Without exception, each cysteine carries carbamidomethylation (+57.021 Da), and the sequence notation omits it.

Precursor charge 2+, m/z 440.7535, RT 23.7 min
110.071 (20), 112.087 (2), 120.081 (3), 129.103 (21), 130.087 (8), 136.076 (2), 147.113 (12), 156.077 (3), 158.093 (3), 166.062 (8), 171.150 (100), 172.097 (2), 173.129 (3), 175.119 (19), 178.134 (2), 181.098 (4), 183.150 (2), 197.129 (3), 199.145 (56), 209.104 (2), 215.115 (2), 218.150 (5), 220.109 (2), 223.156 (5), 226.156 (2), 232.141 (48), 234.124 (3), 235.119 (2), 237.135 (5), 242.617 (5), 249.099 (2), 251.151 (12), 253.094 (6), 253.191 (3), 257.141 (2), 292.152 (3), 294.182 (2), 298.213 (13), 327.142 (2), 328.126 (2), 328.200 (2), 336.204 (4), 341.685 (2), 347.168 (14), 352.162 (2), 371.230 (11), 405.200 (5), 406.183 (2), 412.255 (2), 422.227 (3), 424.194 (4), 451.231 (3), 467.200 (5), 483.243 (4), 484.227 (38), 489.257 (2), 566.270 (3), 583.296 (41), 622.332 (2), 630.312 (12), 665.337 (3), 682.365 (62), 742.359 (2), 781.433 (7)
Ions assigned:
175.119  y1 +R
232.141  y2 +G
347.168  y3 +D
484.227  y4 +H
242.617  y4++
583.296  y5 +V
292.152  y5++
682.365  y6 +V
341.685  y6++
781.433  y7 +V
199.145  b2 +VV
298.213  b3 +V
158.093  y1-NH3
215.115  y2-NH3
467.200  y4-NH3
566.270  y5-NH3
665.337  y6-NH3
171.150  a2
237.135  VH internal
253.094  HD internal
336.204  VVH internal
352.162  VHD internal
451.231  VVHD internal
110.071  H immonium
112.087  R-NH3 immonium
Hits:
1. VVVVHDGR [99%]
Molecular formula: C38H65N13O11 | Monoisotopic mass: 879.4926 Da | Explained intensity: 73% | Protein match: E3 ubiquitin-protein ligase NHLRC1 (NHLRC1, Q6VVB1) | Protein's organism: Homo sapiens

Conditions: Sample origin: Homo sapiens. The sample: clinical group: histologically normal; time: adult; material: liver; extract: basic reversed-phase peptide fractionation; method: basic reversed-phase fractionation, LTQ Orbitrap Elite; fraction: 02. The digestion used trypsin. Dissociation method: HCD.